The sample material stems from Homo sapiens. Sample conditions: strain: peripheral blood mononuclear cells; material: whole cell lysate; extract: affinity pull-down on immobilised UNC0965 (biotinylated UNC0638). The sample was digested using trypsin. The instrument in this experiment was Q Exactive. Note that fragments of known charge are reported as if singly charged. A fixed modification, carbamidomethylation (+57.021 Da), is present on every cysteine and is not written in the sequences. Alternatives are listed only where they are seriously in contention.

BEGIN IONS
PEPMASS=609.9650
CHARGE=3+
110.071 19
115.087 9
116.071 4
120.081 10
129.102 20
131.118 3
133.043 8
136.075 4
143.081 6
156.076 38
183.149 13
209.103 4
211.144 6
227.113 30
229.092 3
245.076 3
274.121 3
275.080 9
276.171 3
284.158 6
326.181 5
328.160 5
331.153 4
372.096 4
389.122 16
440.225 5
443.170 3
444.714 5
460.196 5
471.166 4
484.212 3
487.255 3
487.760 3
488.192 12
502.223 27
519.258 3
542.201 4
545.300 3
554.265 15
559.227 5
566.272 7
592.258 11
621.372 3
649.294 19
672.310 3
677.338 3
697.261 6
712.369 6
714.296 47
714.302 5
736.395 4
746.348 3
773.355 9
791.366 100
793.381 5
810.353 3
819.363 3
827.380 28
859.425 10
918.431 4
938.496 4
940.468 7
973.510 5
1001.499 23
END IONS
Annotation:
791.37	b9
714.30	y6
156.08	y1
227.11	y2
827.38	y7
1001.50	b11
110.07	imm. H
389.12	internal CNN
554.27	y5
183.15	internal PL-CO
488.19	internal CNNV
120.08	imm. F
115.09	a2
773.36	b9-H2O
275.08	internal CN
133.04	imm. C(cam)
940.47	y8
143.08	b2
211.14	internal PL
440.23	y4
328.16	internal NNV
326.18	y3
973.51	a11
444.71	b10²⁺
209.10	y2-H2O
229.09	internal NN
274.12	internal LC
810.35	y7-NH3
276.17	internal FK
519.26	y9²⁺
Assignment: AAFKGDSGGPLLCNNVAH (confident)
Mods: only the fixed ones | Elemental formula: C78H122N24O25S | Calculated monoisotopic mass: 1826.8734 Da | Precursor error: -0.1 ppm | Explained intensity: 69% | Bonds covered: 10 of 17 | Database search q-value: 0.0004 | Observed mass: 1826.873 Da | Cleavage: one end was not made by the enzyme